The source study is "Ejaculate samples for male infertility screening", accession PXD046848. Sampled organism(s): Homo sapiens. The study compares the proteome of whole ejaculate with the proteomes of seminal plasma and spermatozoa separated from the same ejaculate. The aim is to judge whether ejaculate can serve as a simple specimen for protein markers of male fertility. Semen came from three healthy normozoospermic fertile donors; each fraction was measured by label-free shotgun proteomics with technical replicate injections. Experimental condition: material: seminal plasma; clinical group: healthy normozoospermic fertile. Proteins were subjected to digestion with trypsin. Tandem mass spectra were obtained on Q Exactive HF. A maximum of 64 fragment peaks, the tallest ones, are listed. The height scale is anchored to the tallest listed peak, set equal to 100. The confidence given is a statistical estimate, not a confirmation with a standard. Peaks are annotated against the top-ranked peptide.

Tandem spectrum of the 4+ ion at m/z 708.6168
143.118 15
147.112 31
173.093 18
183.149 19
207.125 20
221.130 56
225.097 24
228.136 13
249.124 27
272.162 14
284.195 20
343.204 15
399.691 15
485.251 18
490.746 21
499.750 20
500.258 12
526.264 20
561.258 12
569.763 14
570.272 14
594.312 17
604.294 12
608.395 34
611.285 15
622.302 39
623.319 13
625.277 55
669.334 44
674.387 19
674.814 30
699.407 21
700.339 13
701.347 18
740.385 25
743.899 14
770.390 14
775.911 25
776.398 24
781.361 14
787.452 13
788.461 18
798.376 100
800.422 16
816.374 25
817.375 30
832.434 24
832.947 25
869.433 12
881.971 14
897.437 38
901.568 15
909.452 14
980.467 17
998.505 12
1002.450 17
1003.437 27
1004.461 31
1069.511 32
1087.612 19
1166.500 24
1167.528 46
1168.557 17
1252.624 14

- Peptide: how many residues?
  The peptide is 25 residues long.

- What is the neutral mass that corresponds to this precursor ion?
  Evaluating 4 × (m/z − 1.00728) gives 2830.438 Da.

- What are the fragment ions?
  147.112 y1 +K
781.361 y6
909.452 y7 +K
1252.624 y10 +TEL
740.385 y12(2+) +VQ
775.911 y13(2+) +A
832.434 y14(2+) +L
881.971 y15(2+) +V
343.204 b3 +SVR
669.334 b6 +PND
798.376 b7 +E
399.691 b7(2+)
897.437 b8 +V
998.505 b9 +T
499.750 b9(2+)
1069.511 b10 +A
743.899 y13-CH4SO(2+)
980.467 b9-H2O
490.746 b9-H2O(2+)
526.264 b10-H2O(2+)
272.162 int. VTA
284.195 int. AVL

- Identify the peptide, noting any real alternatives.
  SVRPNDEVTAVLAVQTELKEC[Carbamidomethyl]M[Oxidation]VVK
Estimated confidence: 90%

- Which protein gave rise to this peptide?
  Prolactin-inducible protein (PIP, P12273), residues 45 to 69.

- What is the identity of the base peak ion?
  The ion observed at m/z 798.376 is b7. It represents the first 7 residues (SVRPNDE), charge 1+.